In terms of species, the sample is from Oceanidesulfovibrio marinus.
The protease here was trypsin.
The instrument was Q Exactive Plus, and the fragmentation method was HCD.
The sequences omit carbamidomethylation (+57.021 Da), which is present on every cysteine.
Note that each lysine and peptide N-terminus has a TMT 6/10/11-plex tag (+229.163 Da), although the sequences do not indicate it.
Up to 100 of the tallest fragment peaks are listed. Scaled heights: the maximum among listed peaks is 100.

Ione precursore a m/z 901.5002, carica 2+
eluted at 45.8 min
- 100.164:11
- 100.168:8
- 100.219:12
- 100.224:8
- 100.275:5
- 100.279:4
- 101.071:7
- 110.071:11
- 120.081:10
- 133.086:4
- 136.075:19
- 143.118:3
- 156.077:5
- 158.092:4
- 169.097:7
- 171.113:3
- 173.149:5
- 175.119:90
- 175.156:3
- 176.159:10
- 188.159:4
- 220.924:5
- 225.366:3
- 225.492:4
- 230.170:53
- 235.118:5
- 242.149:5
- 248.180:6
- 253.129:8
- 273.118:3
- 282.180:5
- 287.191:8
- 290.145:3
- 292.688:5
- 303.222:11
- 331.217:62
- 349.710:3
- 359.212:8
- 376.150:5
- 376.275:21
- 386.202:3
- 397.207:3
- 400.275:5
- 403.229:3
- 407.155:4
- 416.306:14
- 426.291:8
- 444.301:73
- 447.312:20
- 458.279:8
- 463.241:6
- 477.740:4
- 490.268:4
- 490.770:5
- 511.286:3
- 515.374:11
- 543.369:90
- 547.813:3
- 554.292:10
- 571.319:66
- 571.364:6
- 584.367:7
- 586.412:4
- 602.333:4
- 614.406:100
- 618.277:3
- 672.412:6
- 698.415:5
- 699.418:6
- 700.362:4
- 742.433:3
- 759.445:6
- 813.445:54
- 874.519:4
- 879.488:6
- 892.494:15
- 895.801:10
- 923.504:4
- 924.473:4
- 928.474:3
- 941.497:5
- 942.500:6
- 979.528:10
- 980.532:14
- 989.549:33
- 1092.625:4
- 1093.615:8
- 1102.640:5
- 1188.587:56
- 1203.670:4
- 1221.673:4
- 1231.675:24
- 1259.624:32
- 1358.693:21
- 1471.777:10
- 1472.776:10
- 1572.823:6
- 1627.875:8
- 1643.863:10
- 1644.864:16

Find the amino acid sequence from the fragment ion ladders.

The precursor appears at m/z 901.5002 with charge 2+; its neutral mass is 1800.986 Da.

The y series goes from the C-terminus, and its starting value is water plus a proton (19.018):
y1 175.119: +156.101 = R
y2 290.145: +115.026 = D
y3 403.229: +113.084 = L/I
y5 571.319: +168.090 = a gap that fits A + P (order open)
y6 700.362: +129.043 = E
y7 813.445: +113.083 = L/I
y8 928.474: +115.029 = D
y10 1188.587: +260.113 = a gap that fits L/I + M(+15.99), or P + Y (order open)
y11 1259.624: +71.037 = A
y12 1358.693: +99.069 = V
y13 1471.777: +113.084 = L/I
Mass difference, last y ion to MH+: 330.22 = T with the terminal +229.16

b series, reading in from the N-terminus, initial value a proton (1.007):
b1 331.217: +330.210 = T with the terminal +229.16
b2 444.301: +113.084 = L/I
b3 543.369: +99.068 = V
b4 614.406: +71.037 = A
b6 874.519: +260.113 = a gap that fits L/I + M(+15.99), or P + Y (order open)
b7 989.549: +115.030 = D
b8 1102.640: +113.091 = L/I
b9 1231.675: +129.035 = E
b? 1627.875: +396.200 = a stretch that the mass alone does not identify
Remaining mass between the last b ion and MH+ - H2O: 156.11 = R

So far the sequence reads TLVA{260.113}DLE{168.090}LDR, with masses in place of the unread parts. I and L are not distinguished.

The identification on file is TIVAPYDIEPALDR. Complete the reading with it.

The gap of 260.113 is PY, calculated 260.116.
The gap of 168.090 is PA, calculated 168.090.
Whole peptide: calculated 1800.982 Da, measured 1800.986.

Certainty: 99%
Labelled peaks:
136.075 → imm. Y
143.118 → VA-CO internal
158.092 → y1-NH3
169.097 → AP internal
171.113 → VA internal
175.119 → y1
230.170 → intact tag
273.118 → y2-NH3
282.180 → PAL internal
290.145 → y2
303.222 → a1
331.217 → b1
376.150 → PYD internal
386.202 → y3-NH3
397.207 → PALD internal
403.229 → y3
416.306 → a2
426.291 → b2-H2O
444.301 → b2
515.374 → a3
543.369 → b3
554.292 → y5-NH3
571.319 → y5
586.412 → a4
614.406 → b4
618.277 → PYDIE internal
700.362 → y6
813.445 → y7
874.519 → b6
892.494 → precursor-H2O^2+
928.474 → y8
989.549 → b7
1102.640 → b8
1188.587 → y10
1231.675 → b9
1259.624 → y11
1358.693 → y12
1471.777 → y13
1472.776 → y13 isotope
1627.875 → b13
Likely co-fragmented peptide: EVLTSYGLQYDFIQDNHAK/3 at m/z 900.48, with y1 376.275, y2 447.312, b2 458.279, b3 571.364, y3 584.367, b4 672.412, y4 698.415, b5 759.445, y6 941.497, b7 979.528